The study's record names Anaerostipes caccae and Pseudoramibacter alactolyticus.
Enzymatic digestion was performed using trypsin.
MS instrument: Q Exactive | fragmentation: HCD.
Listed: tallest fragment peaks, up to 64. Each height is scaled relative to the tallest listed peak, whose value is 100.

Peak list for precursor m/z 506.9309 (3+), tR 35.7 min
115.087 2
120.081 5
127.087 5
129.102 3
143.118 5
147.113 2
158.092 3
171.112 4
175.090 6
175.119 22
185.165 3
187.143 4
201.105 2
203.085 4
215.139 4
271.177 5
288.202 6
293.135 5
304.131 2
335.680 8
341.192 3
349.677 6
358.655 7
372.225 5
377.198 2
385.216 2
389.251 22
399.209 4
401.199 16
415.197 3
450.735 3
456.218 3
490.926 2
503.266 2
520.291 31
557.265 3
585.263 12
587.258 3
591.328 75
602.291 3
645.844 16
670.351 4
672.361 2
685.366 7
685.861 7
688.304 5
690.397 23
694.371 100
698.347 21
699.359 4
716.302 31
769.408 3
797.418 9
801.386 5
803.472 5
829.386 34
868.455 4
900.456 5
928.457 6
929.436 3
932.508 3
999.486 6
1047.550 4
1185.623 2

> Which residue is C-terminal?
Arginine [R].

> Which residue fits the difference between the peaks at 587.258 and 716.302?
The two peaks differ by 129.044; this matches glutamate (E), residue mass 129.043.

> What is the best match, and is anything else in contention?
MPSRDELVAMTLR (0.99)

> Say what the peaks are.
int. VA-28 143.118 | y1-17 158.092 | int. VA 171.112 | int. AM-28 175.090 | y1 175.119 | int. TL-28 187.143 | a2 201.105 | int. AM 203.085 | int. TL 215.139 | y2-17 271.177 | y2 288.202 | int. AMT 304.131 | int. PSR 341.192 | b6^2 358.655 | y3-17 372.225 | y3 389.251 | b7^2 415.197 | b8-17^2 456.218 | y4-17 503.266 | y4 520.291 | int. PSRDE 585.263 | b5 587.258 | y5 591.328 | y11^2 645.844 | y12-18^2 685.366 | y12-17^2 685.861 | a6 688.304 | y6 690.397 | y12^2 694.371 | int. PSRDEL 698.347 | b6 716.302 | a7 801.386 | y7 803.472 | b7 829.386 | a8 900.456 | b8 928.457 | b9 999.486 | y9 1047.550

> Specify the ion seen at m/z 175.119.
m/z 175.119 is assigned as y1, that is, the last residue (R), charge 1+.

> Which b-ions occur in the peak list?
b5, b6, b7, b8 and b9.